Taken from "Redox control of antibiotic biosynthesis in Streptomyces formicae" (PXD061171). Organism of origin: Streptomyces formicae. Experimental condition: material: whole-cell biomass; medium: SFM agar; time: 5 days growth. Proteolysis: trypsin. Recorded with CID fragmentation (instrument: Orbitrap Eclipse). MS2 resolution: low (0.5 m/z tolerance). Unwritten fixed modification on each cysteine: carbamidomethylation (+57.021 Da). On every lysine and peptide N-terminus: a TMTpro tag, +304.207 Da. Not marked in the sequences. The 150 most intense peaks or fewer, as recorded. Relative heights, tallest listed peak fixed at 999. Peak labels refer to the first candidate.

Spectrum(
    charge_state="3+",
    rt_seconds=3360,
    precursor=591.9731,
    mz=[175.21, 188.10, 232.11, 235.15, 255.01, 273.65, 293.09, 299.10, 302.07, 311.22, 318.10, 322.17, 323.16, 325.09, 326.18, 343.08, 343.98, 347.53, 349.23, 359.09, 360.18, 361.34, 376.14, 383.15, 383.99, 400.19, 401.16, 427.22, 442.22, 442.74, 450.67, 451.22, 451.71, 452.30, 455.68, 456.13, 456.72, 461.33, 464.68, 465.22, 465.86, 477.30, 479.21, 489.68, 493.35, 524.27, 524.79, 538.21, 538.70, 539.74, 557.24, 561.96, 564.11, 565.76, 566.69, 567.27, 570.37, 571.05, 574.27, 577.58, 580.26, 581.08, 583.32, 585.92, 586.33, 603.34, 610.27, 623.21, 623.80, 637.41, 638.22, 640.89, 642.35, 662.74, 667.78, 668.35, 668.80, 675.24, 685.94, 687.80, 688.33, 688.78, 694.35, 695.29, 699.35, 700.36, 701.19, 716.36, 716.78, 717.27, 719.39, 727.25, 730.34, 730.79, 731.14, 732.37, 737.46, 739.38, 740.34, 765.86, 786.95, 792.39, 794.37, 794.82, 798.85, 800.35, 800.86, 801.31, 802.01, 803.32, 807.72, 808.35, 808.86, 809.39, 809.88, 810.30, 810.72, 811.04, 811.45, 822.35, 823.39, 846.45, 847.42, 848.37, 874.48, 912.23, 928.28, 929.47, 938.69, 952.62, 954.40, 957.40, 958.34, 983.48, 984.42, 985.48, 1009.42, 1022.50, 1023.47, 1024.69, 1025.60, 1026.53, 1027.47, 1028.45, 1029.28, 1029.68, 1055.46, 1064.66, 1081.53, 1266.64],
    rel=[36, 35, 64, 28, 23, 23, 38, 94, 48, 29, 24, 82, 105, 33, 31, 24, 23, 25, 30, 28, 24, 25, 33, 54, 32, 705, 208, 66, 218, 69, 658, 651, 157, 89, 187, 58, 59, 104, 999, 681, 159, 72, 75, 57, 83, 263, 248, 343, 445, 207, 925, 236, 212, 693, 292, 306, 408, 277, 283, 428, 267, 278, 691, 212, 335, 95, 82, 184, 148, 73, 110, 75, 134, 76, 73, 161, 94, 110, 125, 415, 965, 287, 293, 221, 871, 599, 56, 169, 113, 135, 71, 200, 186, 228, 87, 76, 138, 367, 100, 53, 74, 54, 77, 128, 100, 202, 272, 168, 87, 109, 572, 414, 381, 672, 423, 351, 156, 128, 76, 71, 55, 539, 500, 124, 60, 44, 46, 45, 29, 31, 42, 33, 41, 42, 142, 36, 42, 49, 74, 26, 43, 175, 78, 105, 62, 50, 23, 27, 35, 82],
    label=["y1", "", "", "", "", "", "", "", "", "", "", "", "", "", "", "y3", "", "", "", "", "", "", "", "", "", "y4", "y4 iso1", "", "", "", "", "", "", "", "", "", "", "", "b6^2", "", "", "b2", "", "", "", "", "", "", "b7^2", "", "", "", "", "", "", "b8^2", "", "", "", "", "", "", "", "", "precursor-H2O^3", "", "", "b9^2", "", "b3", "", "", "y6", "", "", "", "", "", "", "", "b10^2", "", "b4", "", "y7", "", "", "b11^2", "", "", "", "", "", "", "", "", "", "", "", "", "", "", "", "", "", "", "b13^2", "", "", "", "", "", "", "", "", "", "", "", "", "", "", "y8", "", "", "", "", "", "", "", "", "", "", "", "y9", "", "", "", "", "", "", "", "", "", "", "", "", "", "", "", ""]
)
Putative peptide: TACGPHFGLEGPAR
Confidence: 0.99
Modifications: only the fixed ones; Monoisotopic mass: 1772.8953 Da; Mass error: +1.2 ppm; Share of listed intensity explained: 24%; Bonds covered: 11 of 13; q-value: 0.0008; From protein: Mannosylglycerate hydrolase MGH1-like glycoside hydrolase domain-containing protein (KY5_2556c, A0A291Q814); Measured neutral mass: 1772.897 Da